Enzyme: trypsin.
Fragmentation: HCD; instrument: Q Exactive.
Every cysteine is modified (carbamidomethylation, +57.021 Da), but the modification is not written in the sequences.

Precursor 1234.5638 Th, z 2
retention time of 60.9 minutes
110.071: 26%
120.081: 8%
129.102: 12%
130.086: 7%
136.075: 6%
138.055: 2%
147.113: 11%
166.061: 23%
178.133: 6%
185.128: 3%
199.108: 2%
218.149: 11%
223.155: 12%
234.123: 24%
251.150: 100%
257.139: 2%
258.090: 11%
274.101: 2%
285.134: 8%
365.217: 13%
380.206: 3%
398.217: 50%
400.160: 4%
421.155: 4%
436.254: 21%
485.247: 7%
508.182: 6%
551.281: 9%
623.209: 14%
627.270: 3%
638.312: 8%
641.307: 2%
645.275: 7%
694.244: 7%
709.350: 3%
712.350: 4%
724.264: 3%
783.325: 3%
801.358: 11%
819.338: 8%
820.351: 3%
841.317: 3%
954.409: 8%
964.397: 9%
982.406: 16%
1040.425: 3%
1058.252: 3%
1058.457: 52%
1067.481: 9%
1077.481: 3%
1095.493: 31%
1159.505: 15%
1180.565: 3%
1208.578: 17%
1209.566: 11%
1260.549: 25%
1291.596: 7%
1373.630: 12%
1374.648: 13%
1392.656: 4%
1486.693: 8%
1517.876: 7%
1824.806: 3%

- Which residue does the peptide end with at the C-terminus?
  Lysine (K)

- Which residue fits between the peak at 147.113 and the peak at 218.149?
  A difference of 71.036 is observed; it matches alanine (A), residue mass 71.037.

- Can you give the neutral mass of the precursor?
  Applying (m/z − 1.00728) × 2 yields 2467.113 Da.

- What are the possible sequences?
  LHFSCSSYLITTPCYSDAFAK (confidence 99%)

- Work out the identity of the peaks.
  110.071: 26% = imm H
120.081: 8% = imm F
129.102: 12% = y1-H2O
130.086: 7% = y1-NH3
136.075: 6% = imm Y
138.055: 2% = n/a
147.113: 11% = y1
166.061: 23% = n/a
178.133: 6% = n/a
185.128: 3% = n/a
199.108: 2% = internal TP
218.149: 11% = y2
223.155: 12% = a2
234.123: 24% = n/a
251.150: 100% = b2
257.139: 2% = internal HF-CO
258.090: 11% = internal PC
274.101: 2% = internal SDA
285.134: 8% = internal HF
365.217: 13% = y3
380.206: 3% = b3-H2O
398.217: 50% = b3
400.160: 4% = n/a
421.155: 4% = internal PCY
436.254: 21% = y4
485.247: 7% = b4
508.182: 6% = internal PCYS
551.281: 9% = y5
623.209: 14% = internal PCYSD
627.270: 3% = b5-H2O
638.312: 8% = y6
641.307: 2% = n/a
645.275: 7% = b5
694.244: 7% = internal PCYSDA
709.350: 3% = n/a
712.350: 4% = n/a
724.264: 3% = n/a
783.325: 3% = n/a
801.358: 11% = n/a
819.338: 8% = b7
820.351: 3% = n/a
841.317: 3% = n/a
954.409: 8% = a8
964.397: 9% = b8-H2O
982.406: 16% = b8
1040.425: 3% = n/a
1058.252: 3% = n/a
1058.457: 52% = y9
1067.481: 9% = n/a
1077.481: 3% = b9-H2O
1095.493: 31% = b9
1159.505: 15% = y10
1180.565: 3% = n/a
1208.578: 17% = b10
1209.566: 11% = n/a
1260.549: 25% = y11
1291.596: 7% = n/a
1373.630: 12% = y12
1374.648: 13% = n/a
1392.656: 4% = b12-H2O
1486.693: 8% = n/a
1517.876: 7% = n/a
1824.806: 3% = n/a

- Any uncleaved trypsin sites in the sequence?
  No missed sites.

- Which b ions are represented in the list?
  b2, b3, b4, b5, b7, b8, b9 and b10.

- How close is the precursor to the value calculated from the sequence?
  From the calculated m/z, 1234.5667, an error of -2.3 ppm follows.

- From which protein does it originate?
  AP-3 complex subunit delta-1 (AP3D1, O14617), residues 1040 to 1060.